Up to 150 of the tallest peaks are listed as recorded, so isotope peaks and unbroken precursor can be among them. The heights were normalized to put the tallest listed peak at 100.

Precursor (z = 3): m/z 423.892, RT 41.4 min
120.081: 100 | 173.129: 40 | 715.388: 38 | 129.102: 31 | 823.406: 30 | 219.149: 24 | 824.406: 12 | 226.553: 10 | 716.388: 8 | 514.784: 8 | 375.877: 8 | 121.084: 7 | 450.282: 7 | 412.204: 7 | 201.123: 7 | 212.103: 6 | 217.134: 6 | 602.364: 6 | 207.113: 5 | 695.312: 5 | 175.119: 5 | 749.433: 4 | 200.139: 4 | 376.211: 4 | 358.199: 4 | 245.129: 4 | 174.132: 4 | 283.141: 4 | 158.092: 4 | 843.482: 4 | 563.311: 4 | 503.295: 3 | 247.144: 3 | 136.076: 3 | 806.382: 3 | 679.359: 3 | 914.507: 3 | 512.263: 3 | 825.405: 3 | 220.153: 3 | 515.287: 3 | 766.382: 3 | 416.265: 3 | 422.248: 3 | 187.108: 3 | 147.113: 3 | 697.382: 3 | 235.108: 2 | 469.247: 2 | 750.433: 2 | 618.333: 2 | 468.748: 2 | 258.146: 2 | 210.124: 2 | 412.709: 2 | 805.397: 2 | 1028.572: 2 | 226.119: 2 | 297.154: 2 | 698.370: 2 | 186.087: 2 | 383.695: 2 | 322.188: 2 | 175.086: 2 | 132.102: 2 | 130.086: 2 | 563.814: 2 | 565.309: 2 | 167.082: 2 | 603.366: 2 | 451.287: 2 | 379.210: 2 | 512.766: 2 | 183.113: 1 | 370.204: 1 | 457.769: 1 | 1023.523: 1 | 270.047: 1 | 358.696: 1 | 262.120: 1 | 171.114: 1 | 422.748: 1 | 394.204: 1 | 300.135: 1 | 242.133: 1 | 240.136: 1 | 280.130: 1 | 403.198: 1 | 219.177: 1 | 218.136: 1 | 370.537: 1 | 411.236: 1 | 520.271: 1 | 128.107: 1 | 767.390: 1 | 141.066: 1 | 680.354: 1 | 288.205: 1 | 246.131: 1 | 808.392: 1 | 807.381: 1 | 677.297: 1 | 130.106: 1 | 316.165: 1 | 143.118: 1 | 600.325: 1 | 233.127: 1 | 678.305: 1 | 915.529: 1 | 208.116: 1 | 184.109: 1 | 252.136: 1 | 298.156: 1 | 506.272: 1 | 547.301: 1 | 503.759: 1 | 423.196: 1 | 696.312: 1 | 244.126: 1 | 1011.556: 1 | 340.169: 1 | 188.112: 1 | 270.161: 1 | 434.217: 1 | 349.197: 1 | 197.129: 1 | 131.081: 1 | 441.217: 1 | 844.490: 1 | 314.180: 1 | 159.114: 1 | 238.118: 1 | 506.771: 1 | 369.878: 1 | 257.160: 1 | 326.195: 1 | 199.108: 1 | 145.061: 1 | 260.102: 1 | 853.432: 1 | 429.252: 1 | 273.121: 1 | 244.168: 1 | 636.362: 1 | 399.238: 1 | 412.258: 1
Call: FVSIGSNDFRK
Confidence: confident, 99%
Modifications: none
Cleavages seen: 7 of 10
Source protein: Uncharacterized protein (Ferpe_0003, H9U9H3)
Protein positions: 487-497
Protein's organism: Fervidobacterium pennivorans
Neutral mass: 1268.654 Da
Stretches of unproven order: F1-V2, S6-N7, F9-R10
Assignments: y1 147.113, y3 450.282, y4 565.309, y6 766.382, y6++ 383.695, y7 823.406, y7++ 412.204, y8++ 468.748, y9 1023.523, y9++ 512.263, b2 247.144, y1-H2O 129.102, y1-NH3 130.086, y3-NH3++ 217.134, y4-H2O 547.301, y7-H2O 805.397, y7-NH3 806.382, y7-H2O++ 403.198, b3-H2O 316.165, b4-H2O 429.252, a2 219.149, internal IG-CO 143.118, internal GS 145.061, internal VS-CO 159.114, internal IG 171.114, internal SI-CO 173.129, internal SI-H2O 183.113, internal VS 187.108, internal SI 201.123, internal SIG-H2O 240.136, internal SIG 258.146, immonium F 120.081, immonium F isotope 121.084, y1-H2O isotope 130.106, internal SI-CO isotope 174.132, internal VS isotope 188.112, a2 isotope 220.153, y7++ isotope 412.709, y3 isotope 451.287, y8++ isotope 469.247, y9++ isotope 512.766, y6 isotope 767.390, y7-NH3 isotope 807.381, y7 isotope 824.406, y7 2nd isotope 825.405

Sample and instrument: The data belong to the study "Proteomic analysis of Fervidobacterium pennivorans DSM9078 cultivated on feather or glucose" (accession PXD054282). The analysed material came from Fervidobacterium pennivorans DSM 9078. Sample conditions: strain: DSM 9078; genome: CP003260. The protease here was trypsin. Measurements were performed with Orbitrap Exploris 480 as the instrument.